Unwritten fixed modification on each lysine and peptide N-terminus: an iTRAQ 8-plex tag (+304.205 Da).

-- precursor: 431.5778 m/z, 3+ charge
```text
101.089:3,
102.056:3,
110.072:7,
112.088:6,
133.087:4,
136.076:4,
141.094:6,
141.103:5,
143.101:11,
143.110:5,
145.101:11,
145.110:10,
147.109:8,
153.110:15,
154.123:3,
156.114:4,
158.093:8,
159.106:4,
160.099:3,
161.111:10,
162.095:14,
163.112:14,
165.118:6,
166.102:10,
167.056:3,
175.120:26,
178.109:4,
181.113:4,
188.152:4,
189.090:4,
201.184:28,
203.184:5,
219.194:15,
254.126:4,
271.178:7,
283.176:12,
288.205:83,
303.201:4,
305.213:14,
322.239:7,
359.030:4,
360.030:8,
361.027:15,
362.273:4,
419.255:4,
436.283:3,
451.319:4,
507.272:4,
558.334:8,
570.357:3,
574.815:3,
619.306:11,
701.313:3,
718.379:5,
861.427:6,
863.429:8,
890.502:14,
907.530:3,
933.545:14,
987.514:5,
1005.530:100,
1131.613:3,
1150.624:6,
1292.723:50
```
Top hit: NRVSEDLR
Confidence: very high, 99%
Mods: only the fixed ones; Molecular formula: C46[13C]7H93N18[15N]O18; Theoretical neutral mass: 1291.7151 Da; Error: -2.7 ppm; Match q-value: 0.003; From protein: Fibrinogen alpha chain (FGA, P02671); Residues whose order the peaks leave open: S4-E5
Fragment matches: 1005.53 = b6, 288.21 = y2, 1292.72 = p, 175.12 = y1, 305.21 = tag ion, 890.50 = b5, 619.31 = y5, 158.09 = y1-NH3, 558.33 = b2-NH3, 271.18 = y2-NH3, 112.09 = R-NH3 immonium, 987.51 = b6-H2O, 718.38 = y6, 419.26 = b1, 102.06 = E immonium

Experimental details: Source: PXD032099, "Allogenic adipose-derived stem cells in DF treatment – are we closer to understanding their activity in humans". The sample under study is from Homo sapiens. Sample details: material: wound scraping; clinical group: neuropathic diabetic foot ulcer. Protease: trypsin. Instrument: Q Exactive. Peaks come from MaxQuant's processed lists, in which most multiply charged fragments are given as 1+.